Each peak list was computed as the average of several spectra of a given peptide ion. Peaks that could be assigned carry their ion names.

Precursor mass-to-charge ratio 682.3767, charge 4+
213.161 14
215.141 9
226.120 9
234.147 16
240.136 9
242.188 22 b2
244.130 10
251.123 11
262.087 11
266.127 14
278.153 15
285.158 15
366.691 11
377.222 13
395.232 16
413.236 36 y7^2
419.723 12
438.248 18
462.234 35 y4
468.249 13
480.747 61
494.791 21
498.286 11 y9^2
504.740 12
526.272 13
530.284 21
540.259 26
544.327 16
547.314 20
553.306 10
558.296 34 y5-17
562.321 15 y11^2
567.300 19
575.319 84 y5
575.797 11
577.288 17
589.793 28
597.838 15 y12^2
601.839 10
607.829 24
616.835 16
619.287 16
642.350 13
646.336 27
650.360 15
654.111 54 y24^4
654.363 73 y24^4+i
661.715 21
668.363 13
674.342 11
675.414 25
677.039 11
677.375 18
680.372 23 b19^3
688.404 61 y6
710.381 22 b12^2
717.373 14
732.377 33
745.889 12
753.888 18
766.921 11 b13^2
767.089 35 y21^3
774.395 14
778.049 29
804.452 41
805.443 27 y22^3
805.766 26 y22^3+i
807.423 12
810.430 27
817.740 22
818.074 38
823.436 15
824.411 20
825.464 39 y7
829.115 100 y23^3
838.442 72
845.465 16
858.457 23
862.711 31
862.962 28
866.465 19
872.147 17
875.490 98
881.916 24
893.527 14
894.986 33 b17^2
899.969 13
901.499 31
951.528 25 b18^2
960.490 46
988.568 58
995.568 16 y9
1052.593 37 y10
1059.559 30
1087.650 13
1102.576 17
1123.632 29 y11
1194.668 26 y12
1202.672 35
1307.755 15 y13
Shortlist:
#1 IKADWQVRHDAVLAAGGLHIIGTER (prob. 0.99)
Modifications: none
Calculated mass: 2725.4776 Da
Matched intensity: 36%
Order not fixed by the main ion series: W5-V12, G22-R25

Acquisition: Derived from Escherichia coli. Fragmentation was carried out by HCD.